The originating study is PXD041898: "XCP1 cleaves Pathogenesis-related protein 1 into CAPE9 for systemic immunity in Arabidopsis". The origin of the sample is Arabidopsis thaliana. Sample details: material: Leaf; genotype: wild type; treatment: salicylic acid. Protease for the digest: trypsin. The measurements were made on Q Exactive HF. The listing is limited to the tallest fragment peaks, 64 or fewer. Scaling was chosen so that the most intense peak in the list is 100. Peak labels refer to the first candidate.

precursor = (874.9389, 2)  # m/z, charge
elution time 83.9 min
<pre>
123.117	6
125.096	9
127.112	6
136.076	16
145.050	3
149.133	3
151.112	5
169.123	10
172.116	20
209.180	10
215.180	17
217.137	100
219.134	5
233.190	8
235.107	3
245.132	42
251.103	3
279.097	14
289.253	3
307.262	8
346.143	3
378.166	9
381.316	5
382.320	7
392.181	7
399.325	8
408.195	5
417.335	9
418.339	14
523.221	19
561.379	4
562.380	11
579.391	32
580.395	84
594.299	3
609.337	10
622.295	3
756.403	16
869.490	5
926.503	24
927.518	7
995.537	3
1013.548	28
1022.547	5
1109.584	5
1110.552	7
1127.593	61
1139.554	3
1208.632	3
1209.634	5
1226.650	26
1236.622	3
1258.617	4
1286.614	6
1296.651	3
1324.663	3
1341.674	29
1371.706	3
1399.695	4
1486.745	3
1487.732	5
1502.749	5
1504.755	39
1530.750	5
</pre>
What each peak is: y2 = 219.134, y5 = 609.337, y6 = 756.403, y7 = 869.490, y8 = 926.503, y9 = 1013.548, y10 = 1127.593, y11 = 1226.650, y12 = 1341.674, y13 = 1504.755, b2 = 245.132, b3 = 408.195, b4 = 523.221, b5 = 622.295, b11 = 1296.651, b13 = 1530.750, y9-H2O = 995.537, y10-H2O = 1109.584, y10-NH3 = 1110.552, y11-H2O = 1208.632, y11-NH3 = 1209.634, y12-NH3 = 1324.663, y13-H2O = 1486.745, y13-NH3 = 1487.732, a2 = 217.137, a5 = 594.299, a13 = 1502.749, int SF = 235.107, int YD-CO = 251.103, int YD = 279.097, int YDV = 378.166, int IYD = 392.181, imm. Y = 136.076
Candidates, best first:
1. MIYDVNSGLFRSFLS - almost certain, 99%
Modified residues: none
Elemental formula: C80H121N19O23S
Bonds covered: 11 of 14
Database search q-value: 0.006
Protein match: Wound-induced basic protein (At3g07230, A0A654F4Y0)
Position in protein: 1-15
Taxon: Arabidopsis thaliana
Peptide ends: one end was not made by the enzyme
Residues the ladder does not order: M1-I2, S12-F13, L14-S15